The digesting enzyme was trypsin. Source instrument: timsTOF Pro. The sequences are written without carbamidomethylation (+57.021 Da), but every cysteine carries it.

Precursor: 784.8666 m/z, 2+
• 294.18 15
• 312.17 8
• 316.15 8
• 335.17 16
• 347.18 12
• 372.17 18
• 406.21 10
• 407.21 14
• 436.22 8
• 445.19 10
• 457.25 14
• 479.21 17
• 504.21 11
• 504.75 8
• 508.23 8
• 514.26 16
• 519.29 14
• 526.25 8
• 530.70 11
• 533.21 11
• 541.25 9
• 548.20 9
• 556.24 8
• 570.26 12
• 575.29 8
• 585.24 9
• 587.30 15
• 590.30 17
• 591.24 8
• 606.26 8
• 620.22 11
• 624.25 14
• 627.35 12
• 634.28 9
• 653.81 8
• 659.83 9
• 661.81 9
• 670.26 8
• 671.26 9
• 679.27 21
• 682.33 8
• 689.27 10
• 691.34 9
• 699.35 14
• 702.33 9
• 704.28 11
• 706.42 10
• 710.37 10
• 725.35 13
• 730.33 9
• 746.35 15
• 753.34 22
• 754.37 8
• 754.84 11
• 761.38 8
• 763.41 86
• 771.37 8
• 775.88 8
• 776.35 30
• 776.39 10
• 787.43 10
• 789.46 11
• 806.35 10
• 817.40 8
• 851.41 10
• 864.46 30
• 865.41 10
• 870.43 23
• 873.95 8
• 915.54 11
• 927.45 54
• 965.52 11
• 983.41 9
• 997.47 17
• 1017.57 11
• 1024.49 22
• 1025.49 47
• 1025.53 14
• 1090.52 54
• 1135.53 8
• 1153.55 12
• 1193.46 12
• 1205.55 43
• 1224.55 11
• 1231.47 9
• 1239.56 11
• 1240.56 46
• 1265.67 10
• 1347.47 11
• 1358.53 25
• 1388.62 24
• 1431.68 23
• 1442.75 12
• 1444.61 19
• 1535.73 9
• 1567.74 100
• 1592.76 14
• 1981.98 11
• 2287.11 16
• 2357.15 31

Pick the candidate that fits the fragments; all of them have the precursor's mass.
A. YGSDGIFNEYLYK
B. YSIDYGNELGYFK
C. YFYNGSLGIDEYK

B, namely YSIDYGNELGYFK. A count of matched b and y ions gives 1 for A, 10 for B and 0 for C.

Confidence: secure
Annotated peaks: y2 = 294.18, y3 = 457.25, y4 = 514.26, y5 = 627.35, y7 = 870.43, y8 = 927.45, y9 = 1090.52, y10 = 1205.55, y11++ = 659.83, b4 = 479.21, y12-NH3 = 1388.62, precursor-NH3++ = 776.35
Probably mixed in: IDVSECTPFLAGMK, charge 2, m/z 784.38; its peaks: y4 = 406.21, y5 = 519.29, b6 = 704.28, y7 = 763.41, y8 = 864.46, y9 = 1024.49, y11 = 1240.56